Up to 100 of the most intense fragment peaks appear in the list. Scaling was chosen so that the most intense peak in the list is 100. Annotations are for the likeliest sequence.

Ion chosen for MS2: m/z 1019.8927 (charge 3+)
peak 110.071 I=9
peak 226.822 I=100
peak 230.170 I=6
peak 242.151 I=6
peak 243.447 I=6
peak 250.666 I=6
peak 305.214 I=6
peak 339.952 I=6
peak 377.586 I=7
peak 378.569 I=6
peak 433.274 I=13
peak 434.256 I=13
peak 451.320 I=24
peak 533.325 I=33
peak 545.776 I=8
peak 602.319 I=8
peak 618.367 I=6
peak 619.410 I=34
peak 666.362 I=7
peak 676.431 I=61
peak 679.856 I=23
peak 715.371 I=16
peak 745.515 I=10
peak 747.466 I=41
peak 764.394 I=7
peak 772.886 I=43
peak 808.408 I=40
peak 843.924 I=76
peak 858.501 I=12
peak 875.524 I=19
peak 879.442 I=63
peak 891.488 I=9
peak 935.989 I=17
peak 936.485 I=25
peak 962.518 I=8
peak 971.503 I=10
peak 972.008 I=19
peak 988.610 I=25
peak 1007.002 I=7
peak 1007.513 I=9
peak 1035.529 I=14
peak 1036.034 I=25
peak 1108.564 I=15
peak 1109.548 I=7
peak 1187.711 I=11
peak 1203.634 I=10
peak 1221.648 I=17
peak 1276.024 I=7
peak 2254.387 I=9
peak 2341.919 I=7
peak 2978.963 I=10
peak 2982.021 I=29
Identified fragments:
y1+ +K[TMTpro]	451.320
y3+ +PA	619.410
y4+ +G	676.431
y5+ +A	747.466
y6+ +Q	875.524
y7+ +L	988.610
y9+ +AQ	1187.711
b1+ +[TMTpro]-Q	433.274
b4+ +MAE	764.394
b7+ +SGV	1007.513
b8+ +T	1108.564
b9+ +L	1221.648
b10++ +H	679.856
b11++ +A	715.371
b12++ +D	772.886
b13++ +A	808.408
b14++ +A	843.924
b15++ +A	879.442
b16++ +L	935.989
b17++ +A	971.503
b18++ +Q	1035.529
y6-NH3+	858.501
b9-H2O+	1203.634
int QL	242.151
Imm-H	110.071
cleaved tag	305.214
b16++ iso1	936.485
b17++ iso1	972.008
b18++ iso1	1036.034
Call: [TMTpro]-QMAESGVTLHADAAALAQLQAGPAK[TMTpro]
Match confidence: 99%
Close rivals: none
Modifications: a TMTpro tag on the N-terminus and a TMTpro tag on K25; Monoisotopic mass: 3056.6574 Da; Precursor mass error: -0.4 ppm; Intensity explained: 69%; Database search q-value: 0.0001; Order taken from the database: M2-E4, S5-V7, P23-A24

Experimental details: Peptides were produced with trypsin as the protease. The peptides were measured on Orbitrap Fusion Lumos.